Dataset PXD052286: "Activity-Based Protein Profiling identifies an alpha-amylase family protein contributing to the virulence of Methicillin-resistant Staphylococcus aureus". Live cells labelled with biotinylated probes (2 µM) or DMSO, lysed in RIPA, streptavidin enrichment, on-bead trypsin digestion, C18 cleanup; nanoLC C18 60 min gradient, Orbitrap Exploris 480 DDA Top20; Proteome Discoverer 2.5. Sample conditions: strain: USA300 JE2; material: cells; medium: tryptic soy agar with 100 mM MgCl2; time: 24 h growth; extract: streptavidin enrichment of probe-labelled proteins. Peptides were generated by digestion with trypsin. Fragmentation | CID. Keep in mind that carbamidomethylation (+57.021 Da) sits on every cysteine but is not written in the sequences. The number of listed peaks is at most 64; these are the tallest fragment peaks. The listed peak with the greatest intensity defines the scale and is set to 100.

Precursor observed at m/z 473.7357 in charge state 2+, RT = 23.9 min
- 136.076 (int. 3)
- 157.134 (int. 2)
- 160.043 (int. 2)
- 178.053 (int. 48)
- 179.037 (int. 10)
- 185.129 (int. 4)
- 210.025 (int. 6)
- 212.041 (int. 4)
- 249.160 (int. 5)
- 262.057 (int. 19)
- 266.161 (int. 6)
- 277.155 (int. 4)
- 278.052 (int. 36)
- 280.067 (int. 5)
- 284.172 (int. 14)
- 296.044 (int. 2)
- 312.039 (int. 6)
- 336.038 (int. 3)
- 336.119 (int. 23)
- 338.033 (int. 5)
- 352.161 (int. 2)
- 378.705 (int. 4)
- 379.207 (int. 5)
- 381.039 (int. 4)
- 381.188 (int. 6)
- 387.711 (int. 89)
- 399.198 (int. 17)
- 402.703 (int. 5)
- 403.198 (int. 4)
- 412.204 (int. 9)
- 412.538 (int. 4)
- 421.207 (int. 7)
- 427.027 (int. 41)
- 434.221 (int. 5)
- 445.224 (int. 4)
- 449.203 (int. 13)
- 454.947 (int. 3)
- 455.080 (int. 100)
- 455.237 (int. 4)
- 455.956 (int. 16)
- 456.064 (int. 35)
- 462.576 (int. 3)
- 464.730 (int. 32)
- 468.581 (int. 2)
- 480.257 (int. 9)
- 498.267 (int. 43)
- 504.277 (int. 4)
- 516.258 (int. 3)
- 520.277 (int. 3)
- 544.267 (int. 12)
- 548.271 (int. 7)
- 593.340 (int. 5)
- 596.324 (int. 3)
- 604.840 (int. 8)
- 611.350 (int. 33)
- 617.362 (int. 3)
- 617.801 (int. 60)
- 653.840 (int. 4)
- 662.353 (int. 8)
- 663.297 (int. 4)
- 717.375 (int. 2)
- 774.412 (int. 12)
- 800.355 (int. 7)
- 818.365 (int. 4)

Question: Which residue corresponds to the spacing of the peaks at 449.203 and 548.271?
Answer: It works out to 99.068, which fits valine (V) (residue mass 99.068).

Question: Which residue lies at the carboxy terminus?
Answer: The residue is lysine (K).

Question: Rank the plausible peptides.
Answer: GDYLVDHK - 99%

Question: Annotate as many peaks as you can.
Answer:
m/z 136.076: immonium Y
m/z 266.161: y(2)-H2O
m/z 284.172: y(2)
m/z 336.119: b(3)
m/z 352.161: internal-VDH
m/z 378.705: y(6)-H2O^2
m/z 381.188: y(3)-H2O
m/z 387.711: y(6)^2
m/z 399.198: y(3)
m/z 421.207: a(4)
m/z 445.224: y(7)^2
m/z 449.203: b(4)
m/z 464.730: prec-H2O^2
m/z 480.257: y(4)-H2O
m/z 498.267: y(4)
m/z 520.277: a(5)
m/z 548.271: b(5)
m/z 593.340: y(5)-H2O
m/z 611.350: y(5)
m/z 663.297: b(6)
m/z 774.412: y(6)
m/z 800.355: b(7)

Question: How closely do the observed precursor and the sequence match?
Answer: Since the calculated m/z is 473.7351, the error works out to +1.3 ppm.

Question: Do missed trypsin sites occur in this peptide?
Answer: The peptide contains none.

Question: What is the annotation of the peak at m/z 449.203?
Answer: m/z 449.203 is labelled b(4), which refers to the first 4 residues (GDYL), charge 1+.